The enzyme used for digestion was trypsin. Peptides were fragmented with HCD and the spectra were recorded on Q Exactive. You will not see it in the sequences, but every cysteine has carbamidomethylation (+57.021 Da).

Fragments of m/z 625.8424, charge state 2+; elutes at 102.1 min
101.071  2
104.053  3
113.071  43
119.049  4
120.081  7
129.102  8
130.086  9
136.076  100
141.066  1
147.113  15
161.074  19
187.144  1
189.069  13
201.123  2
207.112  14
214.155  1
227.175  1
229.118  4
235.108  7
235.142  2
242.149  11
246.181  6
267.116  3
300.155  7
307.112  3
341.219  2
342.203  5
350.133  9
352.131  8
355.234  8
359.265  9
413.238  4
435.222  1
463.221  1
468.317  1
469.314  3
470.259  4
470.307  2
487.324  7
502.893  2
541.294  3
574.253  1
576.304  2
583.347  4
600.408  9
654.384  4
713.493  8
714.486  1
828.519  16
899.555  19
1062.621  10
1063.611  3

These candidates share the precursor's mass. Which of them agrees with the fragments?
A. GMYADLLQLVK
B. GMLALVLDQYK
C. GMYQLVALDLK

Answer: A, GMYADLLQLVK.

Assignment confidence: 99%
Peak annotations:
  136.076 imm. Y
  899.555 y8
  161.074 a2
  828.519 y7
  147.113 y1
  207.112 int. YA-CO
  189.069 b2
  242.149 int. LQ
  1062.621 y9
  600.408 y5
  130.086 y1-NH3
  350.133 int. YAD
  359.265 y3
  713.493 y6
  129.102 y1-H2O
  355.234 int. LLQ
  352.131 b3
  487.324 y4
  235.108 int. YA
  300.155 int. ADL
  246.181 y2
  342.203 int. DLL
  470.259 int. DLLQ
  229.118 int. DL
  413.238 int. ADLL
  469.314 y4-H2O
  104.053 imm. M
  201.123 int. DL-CO
  341.219 int. QLV
  101.071 imm. Q
  214.155 int. LQ-CO
  463.221 int. YADL
  227.175 int. LL
  468.317 int. LLQL